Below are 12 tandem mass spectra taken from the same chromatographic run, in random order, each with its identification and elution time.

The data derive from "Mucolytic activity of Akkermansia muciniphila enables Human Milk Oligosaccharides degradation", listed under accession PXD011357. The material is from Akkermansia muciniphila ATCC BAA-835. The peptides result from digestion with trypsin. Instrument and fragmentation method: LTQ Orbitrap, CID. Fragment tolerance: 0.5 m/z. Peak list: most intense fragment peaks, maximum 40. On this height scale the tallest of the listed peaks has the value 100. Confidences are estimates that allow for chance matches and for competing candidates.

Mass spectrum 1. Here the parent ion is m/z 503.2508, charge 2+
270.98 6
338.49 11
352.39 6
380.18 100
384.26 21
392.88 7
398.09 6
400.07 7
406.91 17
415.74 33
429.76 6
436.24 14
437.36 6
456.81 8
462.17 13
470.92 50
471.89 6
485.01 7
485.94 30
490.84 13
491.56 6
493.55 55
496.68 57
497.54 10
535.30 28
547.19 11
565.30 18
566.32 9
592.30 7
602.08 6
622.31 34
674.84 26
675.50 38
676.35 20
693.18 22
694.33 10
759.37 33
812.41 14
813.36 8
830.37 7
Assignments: 462.17 y4 | 622.31 y5 +C[Carbamidomethyl] | 759.37 y6 +H | 380.18 y6²⁺ | 429.76 y7²⁺ +V | 384.26 b3 +FVH
Peptide candidates:
1. FVHC[Carbamidomethyl]SLSR	very high, 99%
Recorded at 13.3 min

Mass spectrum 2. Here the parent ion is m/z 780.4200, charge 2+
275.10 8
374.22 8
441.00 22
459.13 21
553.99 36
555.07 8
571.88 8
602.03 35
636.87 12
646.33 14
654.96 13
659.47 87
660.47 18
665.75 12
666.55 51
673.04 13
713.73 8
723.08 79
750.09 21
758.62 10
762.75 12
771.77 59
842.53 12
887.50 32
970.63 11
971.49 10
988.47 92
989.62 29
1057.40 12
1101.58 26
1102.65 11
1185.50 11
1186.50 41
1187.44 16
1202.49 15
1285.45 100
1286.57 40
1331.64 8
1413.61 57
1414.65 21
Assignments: 275.10 y2 +QK | 374.22 y3 +V | 659.47 y5 +RE | 887.50 y7 +ID | 988.47 y8 +T | 1101.58 y9 +I | 1202.49 y10 +T | 602.03 y10²⁺ | 1331.64 y11 +E | 666.55 y11²⁺ | 723.08 y12²⁺ +I | 459.13 b4 | 571.88 b5 +I | 673.04 b6 +T | 1057.40 b9 +IDR | 1186.50 b10 +E | 1285.45 b11 +V | 1413.61 b12 +Q | 1185.50 y10-NH3 | 441.00 b4-H2O | 771.77 prec-H2O²⁺ | 660.47 y5 M+1 | 989.62 y8 M+1 | 1102.65 y9 M+1 | 1187.44 b10 M+1 | 1286.57 b11 M+1 | 1414.65 b12 M+1
Peptide candidates:
1. DIETITIDREVQK	very high, 99%
Recorded at 25.9 min

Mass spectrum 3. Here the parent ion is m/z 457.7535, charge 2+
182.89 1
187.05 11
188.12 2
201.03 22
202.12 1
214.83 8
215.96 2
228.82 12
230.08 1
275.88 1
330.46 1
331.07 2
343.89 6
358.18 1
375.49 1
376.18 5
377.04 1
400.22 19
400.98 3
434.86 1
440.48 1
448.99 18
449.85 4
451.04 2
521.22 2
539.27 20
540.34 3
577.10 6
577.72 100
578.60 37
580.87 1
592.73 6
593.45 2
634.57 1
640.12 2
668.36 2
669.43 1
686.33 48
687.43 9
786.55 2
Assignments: 539.27 y4 | 686.33 y5 +F | 343.89 y5²⁺ | 400.22 y6²⁺ +L | 640.12 b5 | 668.36 y5-H2O | 201.03 a2 | 448.99 prec-H2O²⁺ | 540.34 y4 M+1 | 687.43 y5 M+1
Peptide candidates:
1. DLFYTKK	very high, 99%
Recorded at 20.7 min

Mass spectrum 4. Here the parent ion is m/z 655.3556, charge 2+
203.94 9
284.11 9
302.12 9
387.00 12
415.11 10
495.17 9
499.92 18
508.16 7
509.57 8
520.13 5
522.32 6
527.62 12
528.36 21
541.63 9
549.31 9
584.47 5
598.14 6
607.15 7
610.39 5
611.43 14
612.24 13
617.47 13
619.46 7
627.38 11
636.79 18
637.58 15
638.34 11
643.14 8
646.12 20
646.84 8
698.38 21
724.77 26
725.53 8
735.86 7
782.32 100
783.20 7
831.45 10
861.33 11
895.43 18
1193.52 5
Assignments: 612.24 y5 | 782.32 y7 +GL | 895.43 y8 +L | 302.12 b3 +MGL | 415.11 b4 +L | 528.36 b5 +L | 698.38 b7 +GL | 861.33 b8 +Y | 284.11 b3-H2O | 646.12 prec-H2O²⁺ | 783.20 y7 M+1
Peptide candidates:
1. MGLLLGLYNMGK	very high, 99%
Recorded at 49.7 min

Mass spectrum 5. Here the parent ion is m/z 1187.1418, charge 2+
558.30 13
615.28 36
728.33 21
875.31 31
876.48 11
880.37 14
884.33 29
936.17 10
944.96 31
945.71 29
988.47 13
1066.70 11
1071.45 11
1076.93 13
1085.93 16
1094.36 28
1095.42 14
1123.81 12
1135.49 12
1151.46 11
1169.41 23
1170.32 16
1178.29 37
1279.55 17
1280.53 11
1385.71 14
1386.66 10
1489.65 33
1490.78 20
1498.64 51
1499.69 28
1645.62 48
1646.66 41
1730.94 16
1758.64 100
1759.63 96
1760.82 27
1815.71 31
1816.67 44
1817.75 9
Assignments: 558.30 y6 | 615.28 y7 +G | 728.33 y8 +L | 875.31 y9 +F | 988.47 y10 +L | 1135.49 y11 +F | 1279.55 y13 +GS | 1489.65 y15 +PI | 880.37 y17²⁺ +NR | 944.96 y18²⁺ +E | 1066.70 y20²⁺ +QD | 884.33 b8 | 1094.36 b10 +PI | 1151.46 b11 +G | 1385.71 b13 +SF | 1498.64 b14 +L | 1758.64 b16 +FL | 1815.71 b17 +G | 1645.62 y16 or b15 | 1178.29 prec-H2O²⁺ | 876.48 y9 M+1 | 1095.42 b10 M+1 | 1280.53 y13 M+1 | 1386.66 b13 M+1 | 1490.78 y15 M+1 | 1499.69 b14 M+1
Peptide candidates:
1. AGLQDENRPIGSFLFLGPTGVGK	high, 90%
Recorded at 46.4 min

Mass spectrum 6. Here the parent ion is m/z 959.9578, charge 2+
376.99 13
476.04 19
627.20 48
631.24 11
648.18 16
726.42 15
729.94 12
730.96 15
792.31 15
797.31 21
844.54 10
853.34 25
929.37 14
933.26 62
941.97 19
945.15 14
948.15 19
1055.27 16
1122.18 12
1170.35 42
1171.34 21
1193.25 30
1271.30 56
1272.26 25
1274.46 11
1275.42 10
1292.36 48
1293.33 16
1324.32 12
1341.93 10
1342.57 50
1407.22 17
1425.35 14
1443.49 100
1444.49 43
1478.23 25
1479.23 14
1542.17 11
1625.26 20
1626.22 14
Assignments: 627.20 y5 | 726.42 y6 +V | 797.31 y7 +A | 1055.27 y9 +EE | 1170.35 y10 +D | 1271.30 y11 +T | 1342.57 y12 +A | 1443.49 y13 +T | 853.34 y15²⁺ +YV | 376.99 b3 +VNY | 476.04 b4 +V | 648.18 b6 +TA | 1122.18 b10 | 1193.25 b11 +A | 1292.36 b12 +V | 1407.22 b13 +D | 1478.23 b14 +A | 1324.32 y12-H2O | 1425.35 y13-H2O | 631.24 b6-NH3 | 1274.46 b12-H2O | 1171.34 y10 M+1 | 1272.26 y11 M+1 | 1293.33 b12 M+1 | 1444.49 y13 M+1 | 1479.23 b14 M+1
Peptide candidates:
1. VNYVTATDEEAVDAFFK	very high, 99%
Recorded at 47.3 min

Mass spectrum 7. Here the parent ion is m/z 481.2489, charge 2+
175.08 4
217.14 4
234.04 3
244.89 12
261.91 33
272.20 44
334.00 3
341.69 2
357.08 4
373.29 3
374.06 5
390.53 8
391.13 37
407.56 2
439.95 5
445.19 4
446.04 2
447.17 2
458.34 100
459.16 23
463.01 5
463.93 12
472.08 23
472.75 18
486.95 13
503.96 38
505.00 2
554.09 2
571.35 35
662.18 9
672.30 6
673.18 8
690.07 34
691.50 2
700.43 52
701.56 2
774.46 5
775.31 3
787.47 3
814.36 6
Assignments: 175.08 y1 +R | 272.20 y2 +P | 458.34 y3 +W | 571.35 y4 +I | 700.43 y5 +E | 814.36 y6 +N | 261.91 b2 +FN | 391.13 b3 +E | 690.07 b5 +IW | 787.47 b6 +P | 244.89 b2-NH3 | 373.29 b3-H2O | 374.06 b3-NH3 | 672.30 b5-H2O | 673.18 b5-NH3 | 234.04 a2 | 472.08 prec-H2O²⁺ | 459.16 y3 M+1 | 701.56 y5 M+1
Peptide candidates:
1. FNEIWPR	very high, 99%
Recorded at 31.0 min

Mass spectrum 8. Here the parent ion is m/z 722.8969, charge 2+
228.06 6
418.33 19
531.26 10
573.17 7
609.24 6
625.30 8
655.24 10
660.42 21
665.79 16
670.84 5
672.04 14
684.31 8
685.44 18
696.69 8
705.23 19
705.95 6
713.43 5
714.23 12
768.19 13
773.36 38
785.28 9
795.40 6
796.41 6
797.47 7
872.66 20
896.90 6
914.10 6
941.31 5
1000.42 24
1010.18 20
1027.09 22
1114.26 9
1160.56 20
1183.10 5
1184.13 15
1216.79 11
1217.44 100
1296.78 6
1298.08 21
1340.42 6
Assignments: 418.33 y4 | 531.26 y5 +I | 660.42 y6 +E | 773.36 y7 +L | 872.66 y8 +V | 1000.42 y9 +Q | 1160.56 y10 +C[Carbamidomethyl] | 1217.44 y11 +G | 609.24 y11²⁺ | 665.79 y12²⁺ +L | 228.06 b2 +NL | 573.17 b5 +GC[Carbamidomethyl]Q | 672.04 b6 +V | 785.28 b7 +L | 914.10 b8 +E | 1114.26 b10 +IS | 655.24 b6-NH3 | 768.19 b7-NH3
Peptide candidates:
1. NLGC[Carbamidomethyl]QVLEISALK	very high, 99%
Recorded at 38.2 min

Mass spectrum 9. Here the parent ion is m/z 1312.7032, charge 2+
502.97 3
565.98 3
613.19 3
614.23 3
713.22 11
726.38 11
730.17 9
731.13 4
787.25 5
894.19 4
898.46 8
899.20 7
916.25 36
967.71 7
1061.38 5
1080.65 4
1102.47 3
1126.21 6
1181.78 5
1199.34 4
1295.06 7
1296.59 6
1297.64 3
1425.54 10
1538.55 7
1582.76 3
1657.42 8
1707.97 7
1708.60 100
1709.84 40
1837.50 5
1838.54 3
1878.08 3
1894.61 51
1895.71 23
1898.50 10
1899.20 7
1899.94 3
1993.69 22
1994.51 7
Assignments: 726.38 y7 | 1080.65 y10 +IQI | 1296.59 y12 +DT | 1425.54 y13 +E | 1708.60 y16 +PSV | 1894.61 y18 +GE | 1061.38 y20²⁺ +QV | 502.97 b4 | 730.17 b6 +QV | 787.25 b7 +G | 916.25 b8 +E | 1199.34 b11 +PSV | 1657.42 b15 | 1898.50 b17 +QI | 899.20 b8-NH3 | 713.22 b6-NH3 or y13²⁺ | 1993.69 y19 or b18-H2O | 731.13 b6 M+1 | 1297.64 y12 M+1 | 1895.71 y18 M+1
Peptide candidates:
1. FQQVQVGEPSVEDTIQILAGIQPK	very high, 99%
Recorded at 53.4 min

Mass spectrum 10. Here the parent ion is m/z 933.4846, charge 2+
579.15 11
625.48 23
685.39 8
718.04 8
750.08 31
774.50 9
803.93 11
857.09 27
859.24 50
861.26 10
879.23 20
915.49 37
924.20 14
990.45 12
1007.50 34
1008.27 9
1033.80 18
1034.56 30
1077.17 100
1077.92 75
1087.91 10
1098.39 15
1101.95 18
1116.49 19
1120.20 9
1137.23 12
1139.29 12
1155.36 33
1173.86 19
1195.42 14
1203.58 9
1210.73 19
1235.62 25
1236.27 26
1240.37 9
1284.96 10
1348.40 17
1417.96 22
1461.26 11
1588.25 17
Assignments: 579.15 y5 | 750.08 y7 +GN | 879.23 y8 +E | 1007.50 y9 +Q | 1120.20 y10 +I | 1348.40 y12 +DL | 859.24 b8 | 1116.49 b10 +QE | 861.26 y8-H2O | 1098.39 b10-H2O | 1155.36 b11-H2O | 924.20 prec-H2O²⁺
Peptide candidates:
1. GLSFLDLIQEGNMGLMK	very high, 99%
Recorded at 57.2 min

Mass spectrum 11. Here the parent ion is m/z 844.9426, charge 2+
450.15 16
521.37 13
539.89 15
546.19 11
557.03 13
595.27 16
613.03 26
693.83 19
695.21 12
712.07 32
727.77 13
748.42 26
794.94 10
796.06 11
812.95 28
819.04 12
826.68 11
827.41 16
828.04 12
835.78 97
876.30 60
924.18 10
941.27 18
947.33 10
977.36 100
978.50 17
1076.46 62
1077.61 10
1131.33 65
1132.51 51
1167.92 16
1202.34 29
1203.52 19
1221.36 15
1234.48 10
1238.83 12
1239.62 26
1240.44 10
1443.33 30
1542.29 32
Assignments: 521.37 y5 | 748.42 y7 +NI | 876.30 y9 +GA | 977.36 y10 +T | 1076.46 y11 +V | 727.77 y14²⁺ +TNY | 613.03 b5 | 712.07 b6 +V | 941.27 b9 +TGA | 1443.33 b14 | 595.27 b5-H2O | 695.21 b6-NH3 | 796.06 b7-NH3 | 924.18 b9-NH3 | 450.15 y4 or b4 | 1221.36 b12-H2O or y12-H2O | 1239.62 y12 or b12 | 835.78 prec-H2O²⁺ | 978.50 y10 M+1 | 1077.61 y11 M+1
Peptide candidates:
1. SFTNYVTGANIAGFVK	high, 90%
Recorded at 40.4 min

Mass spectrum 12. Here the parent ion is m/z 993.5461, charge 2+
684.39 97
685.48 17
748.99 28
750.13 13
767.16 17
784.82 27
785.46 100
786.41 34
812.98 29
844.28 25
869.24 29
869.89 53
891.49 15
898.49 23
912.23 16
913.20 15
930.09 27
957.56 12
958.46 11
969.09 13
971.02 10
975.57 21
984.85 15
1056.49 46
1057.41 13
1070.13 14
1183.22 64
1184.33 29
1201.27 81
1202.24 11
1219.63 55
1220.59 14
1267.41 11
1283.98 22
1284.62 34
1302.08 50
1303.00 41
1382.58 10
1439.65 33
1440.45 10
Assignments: 684.39 y6 | 785.46 y7 +T | 898.49 y8 +I | 1056.49 y10 +GT | 1219.63 y11 +Y | 1439.65 y13 +GY | 812.98 y15²⁺ +GQ | 869.89 y16²⁺ +I | 767.16 b7 | 930.09 b8 +Y | 1201.27 b11 +GTI | 912.23 b8-H2O | 1284.62 b12-H2O | 1382.58 y12 or b13-NH3 | 685.48 y6 M+1 | 786.41 y7 M+1 | 1057.41 y10 M+1 | 1202.24 b11 M+1 | 1220.59 y11 M+1 | 1440.45 y13 M+1
Peptide candidates:
1. TFIGQGYYGTITPSVILR	high, 90%
Recorded at 44.6 min